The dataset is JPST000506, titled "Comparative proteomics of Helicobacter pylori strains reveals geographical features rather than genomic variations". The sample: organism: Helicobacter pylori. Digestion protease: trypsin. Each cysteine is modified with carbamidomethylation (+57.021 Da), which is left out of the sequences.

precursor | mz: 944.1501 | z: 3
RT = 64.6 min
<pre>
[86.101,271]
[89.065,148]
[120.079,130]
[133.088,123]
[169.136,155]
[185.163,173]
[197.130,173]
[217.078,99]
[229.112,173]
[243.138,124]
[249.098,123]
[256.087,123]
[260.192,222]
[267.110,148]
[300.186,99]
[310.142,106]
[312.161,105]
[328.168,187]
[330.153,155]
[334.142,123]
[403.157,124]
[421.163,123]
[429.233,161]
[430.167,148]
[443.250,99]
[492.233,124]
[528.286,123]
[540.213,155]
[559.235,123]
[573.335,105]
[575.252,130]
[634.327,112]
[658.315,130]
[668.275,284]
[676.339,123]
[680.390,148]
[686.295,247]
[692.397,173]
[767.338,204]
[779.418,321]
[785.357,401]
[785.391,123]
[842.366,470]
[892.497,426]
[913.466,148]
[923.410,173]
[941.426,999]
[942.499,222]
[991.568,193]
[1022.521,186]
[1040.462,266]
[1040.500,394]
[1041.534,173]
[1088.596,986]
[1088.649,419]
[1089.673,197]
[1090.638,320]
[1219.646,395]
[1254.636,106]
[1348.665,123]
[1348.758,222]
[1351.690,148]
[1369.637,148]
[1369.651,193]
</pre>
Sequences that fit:
1. EHYQQVGVVITDLEMPVISGFEVLK - confident
Mods: none | Elemental formula: C129H204N30O39S | Calculated mass: 2829.4623 Da | Mass error: -11.9 ppm | Intensity explained: 46% | Bond coverage: 15 of 24 | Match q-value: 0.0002 | Observed mass: 2829.428 Da | Residues the ladder does not order: E1-H2, I10-T11, L13-E14, M15-P16, G20-V23, L24-K25
What each peak is: [(120.079, "Imm-F"), (249.098, "b2-H2O"), (260.192, "y2"), (267.110, "b2"), (300.186, "int. VIS"), (421.163, "int. SGFE"), (430.167, "b3"), (540.213, "b4-H2O"), (668.275, "b5-H2O"), (676.339, "b12-H2O^2"), (686.295, "b5"), (692.397, "y6"), (767.338, "b6-H2O"), (779.418, "y7"), (785.357, "b6"), (842.366, "b7"), (892.497, "y8"), (923.410, "b8-H2O"), (941.426, "b8"), (991.568, "y9"), (1040.500, "b9"), (1219.646, "y11"), (1254.636, "b11"), (1369.651, "b12")]